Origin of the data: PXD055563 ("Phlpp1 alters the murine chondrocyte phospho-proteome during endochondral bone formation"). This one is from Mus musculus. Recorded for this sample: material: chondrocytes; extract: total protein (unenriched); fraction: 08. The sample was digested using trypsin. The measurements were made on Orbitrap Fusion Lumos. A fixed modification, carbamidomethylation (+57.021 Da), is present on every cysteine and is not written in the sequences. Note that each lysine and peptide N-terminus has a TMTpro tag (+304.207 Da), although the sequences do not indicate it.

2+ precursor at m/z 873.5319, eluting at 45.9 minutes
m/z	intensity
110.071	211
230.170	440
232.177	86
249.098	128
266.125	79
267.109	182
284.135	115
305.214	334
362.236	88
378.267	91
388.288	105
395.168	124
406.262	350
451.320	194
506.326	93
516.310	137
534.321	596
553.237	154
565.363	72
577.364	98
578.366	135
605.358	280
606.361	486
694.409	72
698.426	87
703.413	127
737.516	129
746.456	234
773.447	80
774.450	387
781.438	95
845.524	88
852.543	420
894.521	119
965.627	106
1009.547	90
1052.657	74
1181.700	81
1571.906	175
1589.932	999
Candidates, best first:
* KDISENK: 99%
Chemical formula: C58[13C]21H135N13[15N]6O23; Error: -0.7 ppm; Bond coverage: 6 of 6; Precursor neutral mass: 1745.049 Da; Order taken from the database: none
Matched peaks:
451.32: y1
565.36: y2
694.41: y3
781.44: y4
894.52: y5
1009.55: y6
737.52: b1
852.54: b2
965.63: b3
1052.66: b4
1181.70: b5
305.21: cleaved tag